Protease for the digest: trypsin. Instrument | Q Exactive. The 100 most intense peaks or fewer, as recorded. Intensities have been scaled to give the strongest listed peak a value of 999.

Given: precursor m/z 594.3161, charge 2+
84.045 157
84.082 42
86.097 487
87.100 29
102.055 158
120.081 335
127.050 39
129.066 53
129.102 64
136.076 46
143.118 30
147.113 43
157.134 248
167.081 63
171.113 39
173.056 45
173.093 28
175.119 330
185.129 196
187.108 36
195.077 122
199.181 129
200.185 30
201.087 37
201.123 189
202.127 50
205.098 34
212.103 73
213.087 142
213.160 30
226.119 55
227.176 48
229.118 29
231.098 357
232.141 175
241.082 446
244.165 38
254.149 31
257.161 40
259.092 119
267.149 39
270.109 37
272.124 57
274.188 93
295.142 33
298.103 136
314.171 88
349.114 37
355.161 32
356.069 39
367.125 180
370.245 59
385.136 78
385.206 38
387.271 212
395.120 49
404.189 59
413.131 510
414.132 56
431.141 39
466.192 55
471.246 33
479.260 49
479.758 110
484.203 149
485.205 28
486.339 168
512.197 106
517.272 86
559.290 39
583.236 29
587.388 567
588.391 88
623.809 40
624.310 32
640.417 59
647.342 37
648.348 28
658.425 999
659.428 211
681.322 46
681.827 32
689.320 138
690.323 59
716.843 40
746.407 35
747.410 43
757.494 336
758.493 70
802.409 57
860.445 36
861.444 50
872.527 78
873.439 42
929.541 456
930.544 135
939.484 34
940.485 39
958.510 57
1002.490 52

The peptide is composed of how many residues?
The peptide has 11 residues.

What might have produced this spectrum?
#1 EEGDVATVLVR | 99%

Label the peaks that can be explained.
- imm E-H2O, 84.05
- imm L/I, 86.10
- imm L/I isotope, 87.10
- a1, 102.06
- int VA-CO, 143.12
- int VA, 171.11
- int GD, 173.06
- int AT, 173.09
- y1, 175.12
- int TV, 201.12
- int TV isotope, 202.13
- int VL, 213.16
- a2, 231.10
- b2-H2O, 241.08
- y2-NH3, 257.16
- b2, 259.09
- int GDV, 272.12
- y2, 274.19
- b3-H2O, 298.10
- y3-NH3, 370.25
- y3, 387.27
- b4-H2O, 413.13
- b4-H2O isotope, 414.13
- b4, 431.14
- y4, 486.34
- b5-H2O, 512.20
- b6-H2O, 583.24
- y5, 587.39
- y5 isotope, 588.39
- y6-H2O, 640.42
- y6, 658.43
- y6 isotope, 659.43
- y7, 757.49
- y7 isotope, 758.49
- y8, 872.53
- y9, 929.54
- y9 isotope, 930.54

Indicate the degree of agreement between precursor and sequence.
m/z (calc) = 594.3170; error = -1.4 ppm.